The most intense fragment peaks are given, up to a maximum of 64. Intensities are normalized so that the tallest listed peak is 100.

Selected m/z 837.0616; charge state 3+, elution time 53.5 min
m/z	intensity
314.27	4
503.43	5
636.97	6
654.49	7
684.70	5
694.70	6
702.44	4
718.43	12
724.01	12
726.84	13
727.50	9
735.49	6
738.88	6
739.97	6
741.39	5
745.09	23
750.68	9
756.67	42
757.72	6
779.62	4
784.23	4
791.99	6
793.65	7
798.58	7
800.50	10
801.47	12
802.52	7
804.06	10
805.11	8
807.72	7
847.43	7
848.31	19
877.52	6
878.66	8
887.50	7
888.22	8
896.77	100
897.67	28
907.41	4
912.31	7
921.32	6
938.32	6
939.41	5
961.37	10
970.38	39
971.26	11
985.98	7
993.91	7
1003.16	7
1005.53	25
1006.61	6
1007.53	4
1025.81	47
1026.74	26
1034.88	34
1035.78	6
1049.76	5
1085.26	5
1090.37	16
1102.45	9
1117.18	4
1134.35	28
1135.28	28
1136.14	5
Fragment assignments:
877.52 → y7
1005.53 → y9
848.31 → y15++
896.77 → y16++
970.38 → y17++
1034.88 → y18++
1134.35 → y20++
756.67 → y20+++
314.27 → b3
718.43 → b6
907.41 → y9-H3PO4
847.43 → y16-H3PO4++
1049.76 → y19-H3PO4++
1085.26 → y20-H3PO4++
1006.61 → y9 M+1
Candidates, best first:
* LEAQEM[Oxidation]PSQLFTLGASEHS[Phospho]PLK	80%
* LEAQEM[Oxidation]PSQLFTLGAS[Phospho]EHSPLK	15%
The site of the modification is ambiguous.
Protein's organism: Homo sapiens

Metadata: Derived from Homo sapiens. The sample: strain: HEK293 SHP2 knockout; material: cells; genotype: wild-type SHP2; treatment: EGF. Proteins were digested with trypsin. The instrument was LTQ Orbitrap Velos, and the fragmentation method was CID. Low-resolution MS/MS; allow 0.5 m/z on fragment masses.